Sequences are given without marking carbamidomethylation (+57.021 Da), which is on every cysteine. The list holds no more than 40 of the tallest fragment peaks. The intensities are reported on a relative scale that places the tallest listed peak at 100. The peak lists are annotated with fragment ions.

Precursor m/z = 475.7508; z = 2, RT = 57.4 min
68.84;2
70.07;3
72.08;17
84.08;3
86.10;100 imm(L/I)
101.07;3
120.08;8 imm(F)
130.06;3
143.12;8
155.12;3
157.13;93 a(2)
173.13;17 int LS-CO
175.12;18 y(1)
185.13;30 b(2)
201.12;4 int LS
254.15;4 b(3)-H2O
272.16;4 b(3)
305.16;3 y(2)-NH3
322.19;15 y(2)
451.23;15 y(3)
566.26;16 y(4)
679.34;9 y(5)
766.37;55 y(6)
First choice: ALSLDEFR
Confidence: confident, 99%
Next best: nothing close
Mods: none
Chemical formula: C42H67N11O14
Theoretical neutral mass: 949.4869 Da
Precursor mass error: +0.2 ppm
Bonds covered: 6 of 7
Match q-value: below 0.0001
Measured neutral mass: 949.487 Da

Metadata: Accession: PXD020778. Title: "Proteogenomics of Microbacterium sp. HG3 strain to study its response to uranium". The sample is from Microbacterium sp. Experimental condition: strain: HG3. Digestion protease: trypsin. The mass spectrometer was Q Exactive HF.